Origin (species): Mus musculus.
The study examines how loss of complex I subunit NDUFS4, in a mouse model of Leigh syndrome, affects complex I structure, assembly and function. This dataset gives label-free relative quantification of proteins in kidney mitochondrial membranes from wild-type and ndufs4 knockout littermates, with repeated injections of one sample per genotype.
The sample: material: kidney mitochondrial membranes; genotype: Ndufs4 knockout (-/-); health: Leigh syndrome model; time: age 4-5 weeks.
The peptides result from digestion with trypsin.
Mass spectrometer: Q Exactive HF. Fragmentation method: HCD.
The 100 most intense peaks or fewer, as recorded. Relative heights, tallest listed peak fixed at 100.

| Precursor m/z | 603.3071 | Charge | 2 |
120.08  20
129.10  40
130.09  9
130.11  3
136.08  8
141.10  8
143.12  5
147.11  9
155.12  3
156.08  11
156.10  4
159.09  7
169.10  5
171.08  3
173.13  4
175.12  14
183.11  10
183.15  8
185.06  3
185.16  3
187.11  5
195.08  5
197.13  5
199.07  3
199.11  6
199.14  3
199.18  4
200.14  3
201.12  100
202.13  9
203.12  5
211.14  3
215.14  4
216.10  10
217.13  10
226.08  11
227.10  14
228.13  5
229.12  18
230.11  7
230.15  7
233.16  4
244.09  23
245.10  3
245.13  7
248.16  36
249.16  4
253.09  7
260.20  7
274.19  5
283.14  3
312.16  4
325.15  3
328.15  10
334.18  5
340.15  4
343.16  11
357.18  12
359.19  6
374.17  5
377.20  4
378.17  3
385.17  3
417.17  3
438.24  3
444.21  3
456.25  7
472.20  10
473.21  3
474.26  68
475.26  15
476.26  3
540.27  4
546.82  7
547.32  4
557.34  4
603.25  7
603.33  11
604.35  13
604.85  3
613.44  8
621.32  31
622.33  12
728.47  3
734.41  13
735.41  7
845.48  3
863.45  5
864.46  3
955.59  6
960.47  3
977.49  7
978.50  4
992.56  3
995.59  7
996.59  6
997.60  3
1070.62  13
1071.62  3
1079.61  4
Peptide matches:
1. DLNEIFPETK [0.99]
Modified residues: none
Precursor error: +1.7 ppm
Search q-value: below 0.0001
Protein match: ATP synthase peripheral stalk subunit d, mitochondrial (Atp5pd, Q9DCX2)
Residues: 135-144
Protein's organism: Mus musculus
Measured neutral mass: 1204.600 Da
Termini: one end was not made by the enzyme
Residues the ladder does not order: D1-L2
Fragment annotation:
| m/z | ion |
|---|---|
| 147.11 | y1 |
| 248.16 | y2 |
| 377.20 | y3 |
| 474.26 | y4 |
| 621.32 | y5 |
| 734.41 | y6 |
| 863.45 | y7 |
| 977.49 | y8 |
| 229.12 | b2 |
| 343.16 | b3 |
| 472.20 | b4 |
| 129.10 | y1-H2O |
| 130.09 | y1-NH3 |
| 230.15 | y2-H2O |
| 359.19 | y3-H2O |
| 456.25 | y4-H2O |
| 960.47 | y8-NH3 |
| 325.15 | b3-H2O |
| 201.12 | a2 |
| 444.21 | a4 |
| 199.11 | internal PE-CO |
| 200.14 | internal LN-CO |
| 216.10 | internal NE-CO |
| 217.13 | internal FP-CO |
| 226.08 | internal NE-H2O |
| 227.10 | internal PE |
| 228.13 | internal LN |
| 244.09 | internal NE |
| 245.13 | internal FP |
| 328.15 | internal PET |
| 357.18 | internal LNE |
| 374.17 | internal FPE |
| 120.08 | imm F |
| 130.11 | y1-H2O+i |
| 202.13 | a2+i |
| 245.10 | internal NE+i |
| 249.16 | y2+i |
| 475.26 | y4+i |
| 476.26 | y4+2i |
| 622.33 | y5+i |
| 735.41 | y6+i |
| 864.46 | y7+i |
| 978.50 | y8+i |